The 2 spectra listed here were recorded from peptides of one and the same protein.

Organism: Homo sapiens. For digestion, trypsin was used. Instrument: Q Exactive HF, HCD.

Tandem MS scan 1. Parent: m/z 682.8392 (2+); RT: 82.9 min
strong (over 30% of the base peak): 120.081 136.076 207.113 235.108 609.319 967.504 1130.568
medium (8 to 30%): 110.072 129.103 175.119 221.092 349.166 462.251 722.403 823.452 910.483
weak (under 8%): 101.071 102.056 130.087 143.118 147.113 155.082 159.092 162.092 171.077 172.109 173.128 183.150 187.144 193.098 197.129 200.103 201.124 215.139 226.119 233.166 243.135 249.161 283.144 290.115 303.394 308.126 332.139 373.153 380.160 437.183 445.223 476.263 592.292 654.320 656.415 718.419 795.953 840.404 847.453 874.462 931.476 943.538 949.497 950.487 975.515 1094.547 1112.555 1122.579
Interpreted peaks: y1 at 175.119 | y2 at 349.166 | y3 at 462.251 | y4 at 609.319 | y5 at 722.403 | y6 at 823.452 | y7 at 910.483 | y8 at 967.504 | y9 at 1130.568 | b2 at 235.108 | y2-NH3 at 332.139 | y3-NH3 at 445.223 | y4-NH3 at 592.292 | y8-H2O at 949.497 | y8-NH3 at 950.487 | y9-H2O at 1112.555 | b3-H2O at 380.160 | b4-H2O at 437.183 | a2 at 207.113 | internal TL-CO at 187.144 | internal YG-CO at 193.098 | internal TL-H2O at 197.129 | internal TL at 215.139 | internal YG at 221.092 | internal YGS-H2O at 290.115 | internal YGS at 308.126 | Imm-F at 120.081 | Imm-Y at 136.076
Shortlist:
* SFYGSTLFLC(pam)R: 99%

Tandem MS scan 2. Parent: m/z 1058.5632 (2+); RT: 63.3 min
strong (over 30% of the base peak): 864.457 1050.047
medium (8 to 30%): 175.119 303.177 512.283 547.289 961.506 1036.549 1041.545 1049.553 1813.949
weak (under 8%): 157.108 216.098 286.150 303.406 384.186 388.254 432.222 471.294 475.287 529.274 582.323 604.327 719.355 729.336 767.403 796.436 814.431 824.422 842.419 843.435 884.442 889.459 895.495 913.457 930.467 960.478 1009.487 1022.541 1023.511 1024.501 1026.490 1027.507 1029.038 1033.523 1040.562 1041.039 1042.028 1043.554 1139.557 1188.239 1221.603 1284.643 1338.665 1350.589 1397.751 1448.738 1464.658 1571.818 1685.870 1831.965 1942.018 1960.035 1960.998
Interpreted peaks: y1 at 175.119 | y3 at 303.177 | y4 at 432.222 | y7 at 719.355 | y10 at 1033.523 | y12 at 1221.603 | y14 at 1448.738 | y18 at 1831.965 | y19 at 1960.035 | b7 at 796.436 | b8 at 895.495 | b12 at 1284.643 | b13 at 1397.751 | b15 at 1571.818 | b17 at 1813.949 | b19 at 1942.018 | y1-H2O at 157.108 | y3-NH3 at 286.150 | y8-H2O at 814.431 | precursor-H2O++ at 1049.553 | precursor-NH3++ at 1050.047
Shortlist:
* RQGVQVQVSTSNISSLEGAR: 99%

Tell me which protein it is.
Fatty acid synthase (FASN, P49327).